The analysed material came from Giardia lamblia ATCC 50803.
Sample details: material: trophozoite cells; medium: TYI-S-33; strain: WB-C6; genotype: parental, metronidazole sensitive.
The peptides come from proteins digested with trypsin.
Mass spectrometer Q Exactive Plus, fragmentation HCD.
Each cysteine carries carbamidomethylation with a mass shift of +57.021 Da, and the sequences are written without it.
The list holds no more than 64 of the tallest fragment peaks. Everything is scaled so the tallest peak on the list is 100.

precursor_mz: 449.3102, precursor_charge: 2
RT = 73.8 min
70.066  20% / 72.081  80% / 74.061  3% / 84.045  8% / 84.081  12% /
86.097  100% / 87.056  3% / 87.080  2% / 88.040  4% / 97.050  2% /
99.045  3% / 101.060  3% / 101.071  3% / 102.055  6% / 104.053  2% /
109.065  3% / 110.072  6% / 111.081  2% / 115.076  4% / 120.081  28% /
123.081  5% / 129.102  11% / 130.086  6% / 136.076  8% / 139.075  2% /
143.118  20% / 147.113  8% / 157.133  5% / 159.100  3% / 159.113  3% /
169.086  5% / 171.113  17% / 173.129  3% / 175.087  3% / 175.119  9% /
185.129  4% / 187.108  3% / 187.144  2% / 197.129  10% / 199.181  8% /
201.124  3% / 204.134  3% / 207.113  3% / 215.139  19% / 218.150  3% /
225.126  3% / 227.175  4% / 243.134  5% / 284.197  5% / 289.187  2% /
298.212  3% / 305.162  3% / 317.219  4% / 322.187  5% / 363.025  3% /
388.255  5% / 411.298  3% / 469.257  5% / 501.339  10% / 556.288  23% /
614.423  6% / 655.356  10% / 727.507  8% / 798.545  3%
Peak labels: {"147.113": "y1", "204.134": "y2", "317.219": "y3", "388.255": "y4", "501.339": "y5", "614.423": "y6", "727.507": "y7", "798.545": "y8", "171.113": "b2", "284.197": "b3", "129.102": "y1-H2O", "130.086": "y1-NH3", "187.108": "y2-NH3", "143.118": "a2", "157.133": "AL-CO internal", "185.129": "AL internal", "199.181": "LI-CO internal", "227.175": "LI internal", "298.212": "ALI internal", "411.298": "ALIL internal", "72.081": "immonium V", "84.081": "immonium K-NH3", "86.097": "immonium L/I"}
Suggested sequence: VALILALGK - 99%
PTMs: none
Elemental formula: C43H80N10O10
Theoretical neutral mass: 896.6059 Da
Intensity explained: 58%
Bond coverage: 8 of 8
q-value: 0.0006
Measured neutral mass: 896.606 Da
Order not shown by the fragments: none